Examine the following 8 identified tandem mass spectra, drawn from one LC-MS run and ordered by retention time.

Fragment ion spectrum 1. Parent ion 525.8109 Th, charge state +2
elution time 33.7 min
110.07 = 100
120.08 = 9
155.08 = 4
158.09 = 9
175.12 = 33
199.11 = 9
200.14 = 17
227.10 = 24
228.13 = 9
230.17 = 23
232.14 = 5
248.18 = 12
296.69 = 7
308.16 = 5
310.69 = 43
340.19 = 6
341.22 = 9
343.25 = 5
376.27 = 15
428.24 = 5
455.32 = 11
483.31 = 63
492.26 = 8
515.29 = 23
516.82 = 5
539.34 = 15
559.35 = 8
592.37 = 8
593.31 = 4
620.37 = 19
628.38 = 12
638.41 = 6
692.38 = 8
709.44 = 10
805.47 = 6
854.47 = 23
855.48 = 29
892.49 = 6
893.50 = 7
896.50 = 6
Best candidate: (+229.16)-FDTVLAR - fairly confident
Molecular formula: C45[13C]4H80N11[15N]O13; Mass error: +0.0 ppm; Backbone bonds with an ion: 5 of 6; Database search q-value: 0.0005; Measured neutral mass: 1049.607 Da; Order not fixed by the main ion series: F1-D2
Fragment assignments:
110.07 = 100 [?]
120.08 = 9 [imm(F)]
155.08 = 4 [?]
158.09 = 9 [y1-NH3]
175.12 = 33 [y1]
199.11 = 9 [?]
200.14 = 17 [?]
227.10 = 24 [?]
228.13 = 9 [?]
230.17 = 23 [whole tag]
232.14 = 5 [?]
248.18 = 12 [?]
296.69 = 7 [?]
308.16 = 5 [?]
310.69 = 43 [?]
340.19 = 6 [?]
341.22 = 9 [?]
343.25 = 5 [?]
376.27 = 15 [?]
428.24 = 5 [?]
455.32 = 11 [?]
483.31 = 63 [?]
492.26 = 8 [b2]
515.29 = 23 [?]
516.82 = 5 [?]
539.34 = 15 [?]
559.35 = 8 [y5]
592.37 = 8 [?]
593.31 = 4 [b3]
620.37 = 19 [?]
628.38 = 12 [?]
638.41 = 6 [?]
692.38 = 8 [b4]
709.44 = 10 [?]
805.47 = 6 [b5]
854.47 = 23 [?]
855.48 = 29 [?]
892.49 = 6 [?]
893.50 = 7 [?]
896.50 = 6 [?]

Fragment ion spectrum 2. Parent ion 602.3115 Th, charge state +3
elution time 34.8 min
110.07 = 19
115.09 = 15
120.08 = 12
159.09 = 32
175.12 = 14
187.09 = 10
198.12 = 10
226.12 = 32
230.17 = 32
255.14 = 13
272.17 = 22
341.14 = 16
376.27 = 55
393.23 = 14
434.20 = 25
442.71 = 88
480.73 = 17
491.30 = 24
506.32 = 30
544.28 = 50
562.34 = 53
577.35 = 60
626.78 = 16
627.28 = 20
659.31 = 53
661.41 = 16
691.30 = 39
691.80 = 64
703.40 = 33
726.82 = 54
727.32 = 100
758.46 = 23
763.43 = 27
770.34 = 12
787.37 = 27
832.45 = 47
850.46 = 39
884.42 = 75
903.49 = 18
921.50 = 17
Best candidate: (+229.16)-YLAWSAPQDGSQPR - confident
Molecular formula: C78[13C]4H122N21[15N]O24; Mass error: +1.1 ppm; Backbone bonds with an ion: 11 of 13; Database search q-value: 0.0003; Measured neutral mass: 1803.913 Da; Order not fixed by the main ion series: G10-Q12
Fragment assignments:
110.07 = 19 [?]
115.09 = 15 [?]
120.08 = 12 [?]
159.09 = 32 [imm(W)]
175.12 = 14 [y1]
187.09 = 10 [?]
198.12 = 10 [int(PQ-CO)]
226.12 = 32 [int(PQ)]
230.17 = 32 [whole tag]
255.14 = 13 [y2-NH3]
272.17 = 22 [y2]
341.14 = 16 [int(PQD)]
376.27 = 55 [?]
393.23 = 14 [b1]
434.20 = 25 [y8-NH3(2+)]
442.71 = 88 [y8(2+)]
480.73 = 17 [?]
491.30 = 24 [?]
506.32 = 30 [b2]
544.28 = 50 [y5]
562.34 = 53 [?]
577.35 = 60 [b3]
626.78 = 16 [?]
627.28 = 20 [?]
659.31 = 53 [y6]
661.41 = 16 [?]
691.30 = 39 [?]
691.80 = 64 [?]
703.40 = 33 [?]
726.82 = 54 [?]
727.32 = 100 [?]
758.46 = 23 [?]
763.43 = 27 [b4]
770.34 = 12 [y7-NH3]
787.37 = 27 [y7]
832.45 = 47 [b5-H2O]
850.46 = 39 [b5]
884.42 = 75 [y8]
903.49 = 18 [b6-H2O]
921.50 = 17 [b6]

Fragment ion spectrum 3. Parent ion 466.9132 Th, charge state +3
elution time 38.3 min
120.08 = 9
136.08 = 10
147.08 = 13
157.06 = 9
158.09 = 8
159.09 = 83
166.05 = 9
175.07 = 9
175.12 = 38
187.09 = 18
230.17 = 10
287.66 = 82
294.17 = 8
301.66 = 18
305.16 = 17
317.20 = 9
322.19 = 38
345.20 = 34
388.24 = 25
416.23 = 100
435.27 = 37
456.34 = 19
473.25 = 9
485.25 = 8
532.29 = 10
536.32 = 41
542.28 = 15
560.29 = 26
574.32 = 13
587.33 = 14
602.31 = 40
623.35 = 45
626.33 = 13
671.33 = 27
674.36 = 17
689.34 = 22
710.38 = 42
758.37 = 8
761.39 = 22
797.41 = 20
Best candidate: (+229.16)-DAWSSSTLFR - confident
Molecular formula: C60[13C]4H96N15[15N]O19; Mass error: +2.5 ppm; Backbone bonds with an ion: 9 of 9; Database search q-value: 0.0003; Measured neutral mass: 1397.718 Da; Order not fixed by the main ion series: none
Fragment assignments:
120.08 = 9 [imm(F)]
136.08 = 10 [?]
147.08 = 13 [int(SS-CO)]
157.06 = 9 [int(SS-H2O)]
158.09 = 8 [y1-NH3]
159.09 = 83 [imm(W)]
166.05 = 9 [?]
175.07 = 9 [int(SS)]
175.12 = 38 [y1]
187.09 = 18 [?]
230.17 = 10 [whole tag]
287.66 = 82 [?]
294.17 = 8 [?]
301.66 = 18 [?]
305.16 = 17 [y2-NH3]
317.20 = 9 [a1]
322.19 = 38 [y2]
345.20 = 34 [b1]
388.24 = 25 [a2]
416.23 = 100 [b2]
435.27 = 37 [y3]
456.34 = 19 [?]
473.25 = 9 [?]
485.25 = 8 [?]
532.29 = 10 [?]
536.32 = 41 [y4]
542.28 = 15 [?]
560.29 = 26 [?]
574.32 = 13 [a3]
587.33 = 14 [?]
602.31 = 40 [b3]
623.35 = 45 [y5]
626.33 = 13 [?]
671.33 = 27 [b4-H2O]
674.36 = 17 [?]
689.34 = 22 [b4]
710.38 = 42 [y6]
758.37 = 8 [b5-H2O]
761.39 = 22 [?]
797.41 = 20 [y7]

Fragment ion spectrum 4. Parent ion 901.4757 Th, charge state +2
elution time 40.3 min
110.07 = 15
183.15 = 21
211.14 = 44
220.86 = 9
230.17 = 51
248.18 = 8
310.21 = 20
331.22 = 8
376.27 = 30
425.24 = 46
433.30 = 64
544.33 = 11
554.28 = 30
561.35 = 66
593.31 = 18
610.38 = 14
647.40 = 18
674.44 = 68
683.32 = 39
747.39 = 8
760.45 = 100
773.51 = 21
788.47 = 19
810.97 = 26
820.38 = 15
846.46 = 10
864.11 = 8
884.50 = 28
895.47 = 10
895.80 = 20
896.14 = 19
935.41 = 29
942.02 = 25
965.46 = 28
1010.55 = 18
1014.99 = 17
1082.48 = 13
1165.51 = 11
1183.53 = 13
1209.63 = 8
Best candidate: (+229.16)-TFDAAAEAADSFK(+229.16) - fairly confident
Molecular formula: C75[13C]8H126N16[15N]2O26; Mass error: +3.8 ppm; Backbone bonds with an ion: 4 of 12; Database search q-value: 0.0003; Measured neutral mass: 1800.937 Da; Order not fixed by the main ion series: F2-D3, A4-D10, S11-F12
Fragment assignments:
110.07 = 15 [?]
183.15 = 21 [?]
211.14 = 44 [?]
220.86 = 9 [?]
230.17 = 51 [whole tag]
248.18 = 8 [?]
310.21 = 20 [?]
331.22 = 8 [b1]
376.27 = 30 [y1]
425.24 = 46 [y6-H2O(2+)]
433.30 = 64 [?]
544.33 = 11 [?]
554.28 = 30 [?]
561.35 = 66 [?]
593.31 = 18 [b3]
610.38 = 14 [y3]
647.40 = 18 [?]
674.44 = 68 [?]
683.32 = 39 [?]
747.39 = 8 [?]
760.45 = 100 [?]
773.51 = 21 [?]
788.47 = 19 [?]
810.97 = 26 [?]
820.38 = 15 [?]
846.46 = 10 [?]
864.11 = 8 [?]
884.50 = 28 [?]
895.47 = 10 [?]
895.80 = 20 [?]
896.14 = 19 [?]
935.41 = 29 [?]
942.02 = 25 [?]
965.46 = 28 [?]
1010.55 = 18 [?]
1014.99 = 17 [?]
1082.48 = 13 [?]
1165.51 = 11 [?]
1183.53 = 13 [?]
1209.63 = 8 [y10]

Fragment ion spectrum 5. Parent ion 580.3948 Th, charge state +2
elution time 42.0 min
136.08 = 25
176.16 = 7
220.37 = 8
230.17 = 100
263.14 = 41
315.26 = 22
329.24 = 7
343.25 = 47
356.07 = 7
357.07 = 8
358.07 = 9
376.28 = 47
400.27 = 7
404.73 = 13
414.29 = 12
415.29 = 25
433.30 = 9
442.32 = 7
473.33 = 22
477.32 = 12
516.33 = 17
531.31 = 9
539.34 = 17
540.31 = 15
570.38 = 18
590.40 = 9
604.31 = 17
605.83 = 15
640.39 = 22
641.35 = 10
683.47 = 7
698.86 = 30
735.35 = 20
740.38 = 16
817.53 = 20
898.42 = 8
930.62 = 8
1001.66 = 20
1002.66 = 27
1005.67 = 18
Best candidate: (+229.16)-LGGLLTK(+229.16) - confident
Molecular formula: C48[13C]8H100N10[15N]2O13; Mass error: +0.7 ppm; Backbone bonds with an ion: 5 of 6; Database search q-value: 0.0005; Measured neutral mass: 1158.775 Da; Order not fixed by the main ion series: G3-L4
Fragment assignments:
136.08 = 25 [?]
176.16 = 7 [?]
220.37 = 8 [?]
230.17 = 100 [whole tag]
263.14 = 41 [?]
315.26 = 22 [a1]
329.24 = 7 [?]
343.25 = 47 [b1]
356.07 = 7 [?]
357.07 = 8 [?]
358.07 = 9 [?]
376.28 = 47 [y1]
400.27 = 7 [b2]
404.73 = 13 [?]
414.29 = 12 [?]
415.29 = 25 [?]
433.30 = 9 [?]
442.32 = 7 [?]
473.33 = 22 [?]
477.32 = 12 [y2]
516.33 = 17 [?]
531.31 = 9 [?]
539.34 = 17 [?]
540.31 = 15 [?]
570.38 = 18 [b4]
590.40 = 9 [y3]
604.31 = 17 [?]
605.83 = 15 [?]
640.39 = 22 [?]
641.35 = 10 [?]
683.47 = 7 [b5]
698.86 = 30 [?]
735.35 = 20 [?]
740.38 = 16 [?]
817.53 = 20 [y6]
898.42 = 8 [?]
930.62 = 8 [?]
1001.66 = 20 [?]
1002.66 = 27 [?]
1005.67 = 18 [?]

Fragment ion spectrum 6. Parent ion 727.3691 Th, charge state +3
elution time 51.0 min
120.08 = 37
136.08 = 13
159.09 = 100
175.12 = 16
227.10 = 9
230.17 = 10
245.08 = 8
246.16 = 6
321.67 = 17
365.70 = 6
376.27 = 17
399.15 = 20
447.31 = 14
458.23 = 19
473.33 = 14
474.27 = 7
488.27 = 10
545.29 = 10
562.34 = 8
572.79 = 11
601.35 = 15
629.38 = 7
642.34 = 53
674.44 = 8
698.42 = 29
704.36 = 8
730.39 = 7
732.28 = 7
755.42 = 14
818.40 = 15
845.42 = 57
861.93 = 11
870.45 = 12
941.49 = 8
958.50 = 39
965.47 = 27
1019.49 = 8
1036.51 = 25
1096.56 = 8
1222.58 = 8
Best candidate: (+229.16)-GGGSLEDLWAFNTEEVAR - confident
Molecular formula: C93[13C]4H147N24[15N]O32; Mass error: +4.9 ppm; Backbone bonds with an ion: 12 of 17; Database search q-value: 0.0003; Measured neutral mass: 2179.085 Da; Order not fixed by the main ion series: G1-S4, T13-E14, E15-V16
Fragment assignments:
120.08 = 37 [imm(F)]
136.08 = 13 [?]
159.09 = 100 [imm(W)]
175.12 = 16 [y1]
227.10 = 9 [?]
230.17 = 10 [whole tag]
245.08 = 8 [int(ED)]
246.16 = 6 [y2]
321.67 = 17 [?]
365.70 = 6 [?]
376.27 = 17 [?]
399.15 = 20 [?]
447.31 = 14 [?]
458.23 = 19 [?]
473.33 = 14 [?]
474.27 = 7 [y4]
488.27 = 10 [b4]
545.29 = 10 [?]
562.34 = 8 [?]
572.79 = 11 [?]
601.35 = 15 [b5]
629.38 = 7 [?]
642.34 = 53 [?]
674.44 = 8 [?]
698.42 = 29 [?]
704.36 = 8 [y6]
730.39 = 7 [b6]
732.28 = 7 [?]
755.42 = 14 [?]
818.40 = 15 [y7]
845.42 = 57 [b7]
861.93 = 11 [?]
870.45 = 12 [?]
941.49 = 8 [?]
958.50 = 39 [b8]
965.47 = 27 [y8]
1019.49 = 8 [?]
1036.51 = 25 [y9]
1096.56 = 8 [?]
1222.58 = 8 [y10]

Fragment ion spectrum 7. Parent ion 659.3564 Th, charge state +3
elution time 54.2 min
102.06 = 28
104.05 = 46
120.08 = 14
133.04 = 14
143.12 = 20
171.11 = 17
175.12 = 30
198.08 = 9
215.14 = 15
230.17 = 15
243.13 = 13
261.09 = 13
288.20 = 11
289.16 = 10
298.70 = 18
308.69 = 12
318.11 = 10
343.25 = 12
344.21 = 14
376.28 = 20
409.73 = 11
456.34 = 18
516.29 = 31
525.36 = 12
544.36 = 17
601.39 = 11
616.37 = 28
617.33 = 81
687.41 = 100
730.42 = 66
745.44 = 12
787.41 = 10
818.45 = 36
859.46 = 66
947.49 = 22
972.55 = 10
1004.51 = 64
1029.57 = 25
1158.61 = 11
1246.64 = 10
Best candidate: (+229.16)-LIC(+57.02)AMEGLEITNNLR - confident
Molecular formula: C81[13C]4H147N22[15N]O26S2; Mass error: +2.0 ppm; Backbone bonds with an ion: 13 of 14; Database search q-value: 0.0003; Measured neutral mass: 1975.047 Da; Order not fixed by the main ion series: none
Fragment assignments:
102.06 = 28 [imm(E)]
104.05 = 46 [imm(M)]
120.08 = 14 [?]
133.04 = 14 [imm(C(cam))]
143.12 = 20 [int(GL-CO)]
171.11 = 17 [int(GL)]
175.12 = 30 [y1]
198.08 = 9 [?]
215.14 = 15 [int(IT)]
230.17 = 15 [whole tag]
243.13 = 13 [int(LE)]
261.09 = 13 [int(ME)]
288.20 = 11 [y2]
289.16 = 10 [?]
298.70 = 18 [?]
308.69 = 12 [?]
318.11 = 10 [int(MEG)]
343.25 = 12 [b1]
344.21 = 14 [?]
376.28 = 20 [?]
409.73 = 11 [?]
456.34 = 18 [b2]
516.29 = 31 [y4]
525.36 = 12 [?]
544.36 = 17 [?]
601.39 = 11 [?]
616.37 = 28 [b3]
617.33 = 81 [y5]
687.41 = 100 [b4]
730.42 = 66 [y6]
745.44 = 12 [?]
787.41 = 10 [?]
818.45 = 36 [b5]
859.46 = 66 [y7]
947.49 = 22 [b6]
972.55 = 10 [y8]
1004.51 = 64 [b7]
1029.57 = 25 [y9]
1158.61 = 11 [y10]
1246.64 = 10 [b9]

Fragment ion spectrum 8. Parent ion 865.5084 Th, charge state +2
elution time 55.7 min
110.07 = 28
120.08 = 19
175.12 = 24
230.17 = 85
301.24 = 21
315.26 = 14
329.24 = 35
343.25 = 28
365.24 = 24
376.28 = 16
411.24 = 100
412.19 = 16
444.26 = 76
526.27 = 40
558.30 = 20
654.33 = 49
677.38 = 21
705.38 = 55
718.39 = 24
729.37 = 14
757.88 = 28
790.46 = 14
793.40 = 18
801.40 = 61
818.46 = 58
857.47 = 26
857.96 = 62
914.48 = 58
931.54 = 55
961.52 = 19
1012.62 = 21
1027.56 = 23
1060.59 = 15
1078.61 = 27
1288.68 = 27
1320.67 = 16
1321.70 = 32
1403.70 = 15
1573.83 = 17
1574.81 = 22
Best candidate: (+229.16)-LQSILVEPLGFER - fairly confident
Molecular formula: C77[13C]4H133N18[15N]O22; Mass error: +2.6 ppm; Backbone bonds with an ion: 3 of 12; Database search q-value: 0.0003; Measured neutral mass: 1729.002 Da; Order not fixed by the main ion series: Q2-E7, P8-E12
Fragment assignments:
110.07 = 28 [?]
120.08 = 19 [imm(F)]
175.12 = 24 [y1]
230.17 = 85 [whole tag]
301.24 = 21 [?]
315.26 = 14 [a1]
329.24 = 35 [?]
343.25 = 28 [b1]
365.24 = 24 [?]
376.28 = 16 [?]
411.24 = 100 [?]
412.19 = 16 [?]
444.26 = 76 [?]
526.27 = 40 [?]
558.30 = 20 [?]
654.33 = 49 [?]
677.38 = 21 [?]
705.38 = 55 [?]
718.39 = 24 [y6]
729.37 = 14 [?]
757.88 = 28 [?]
790.46 = 14 [?]
793.40 = 18 [?]
801.40 = 61 [?]
818.46 = 58 [?]
857.47 = 26 [?]
857.96 = 62 [?]
914.48 = 58 [?]
931.54 = 55 [?]
961.52 = 19 [?]
1012.62 = 21 [b7]
1027.56 = 23 [?]
1060.59 = 15 [?]
1078.61 = 27 [?]
1288.68 = 27 [?]
1320.67 = 16 [?]
1321.70 = 32 [?]
1403.70 = 15 [?]
1573.83 = 17 [?]
1574.81 = 22 [?]

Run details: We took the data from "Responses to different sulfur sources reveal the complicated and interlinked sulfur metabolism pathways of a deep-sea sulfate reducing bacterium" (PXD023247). Sample organism: Oceanidesulfovibrio marinus. Experimental condition: run type: fraction series; strain: CS1; material: cells. Proteins were cut into peptides with trypsin. Acquisition: HCD on Q Exactive Plus.